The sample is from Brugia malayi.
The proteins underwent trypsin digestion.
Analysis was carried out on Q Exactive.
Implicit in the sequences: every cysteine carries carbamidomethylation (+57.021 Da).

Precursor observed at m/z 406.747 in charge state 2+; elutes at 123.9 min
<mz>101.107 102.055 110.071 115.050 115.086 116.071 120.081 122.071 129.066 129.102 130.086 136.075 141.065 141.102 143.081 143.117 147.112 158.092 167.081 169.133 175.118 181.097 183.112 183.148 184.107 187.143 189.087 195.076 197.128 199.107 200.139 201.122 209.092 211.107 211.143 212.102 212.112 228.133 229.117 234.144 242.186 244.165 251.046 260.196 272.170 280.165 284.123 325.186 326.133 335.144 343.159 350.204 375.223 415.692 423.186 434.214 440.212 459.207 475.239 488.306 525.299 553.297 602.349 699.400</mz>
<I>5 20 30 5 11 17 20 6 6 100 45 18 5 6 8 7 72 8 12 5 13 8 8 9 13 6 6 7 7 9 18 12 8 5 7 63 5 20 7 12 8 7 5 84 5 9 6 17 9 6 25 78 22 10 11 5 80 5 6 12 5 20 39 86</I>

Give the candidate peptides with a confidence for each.
IPNIDLK (confident, 99%)

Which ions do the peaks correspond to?
101.107 imm. K, 129.102 y1-18, 130.086 y1-17, 147.112 y1, 183.148 a2, 184.107 int PN-28, 200.139 int NI-28, 201.122 int ID-28, 211.143 b2, 212.102 int PN, 228.133 int NI, 229.117 int ID, 242.186 y2-18, 260.196 y2, 325.186 b3, 343.159 int NID, 350.204 y6^2, 375.223 y3, 440.212 int PNID, 488.306 y4, 525.299 a5, 553.297 b5, 602.349 y5, 699.400 y6

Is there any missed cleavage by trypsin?
The peptide contains none.

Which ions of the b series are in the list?
b2, b3 and b5.

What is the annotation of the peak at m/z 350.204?
Peak at m/z 350.204, assigned y6^2: the last 6 residues (PNIDLK), charge 2+.

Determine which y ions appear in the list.
y1, y2, y3, y4, y5 and y6.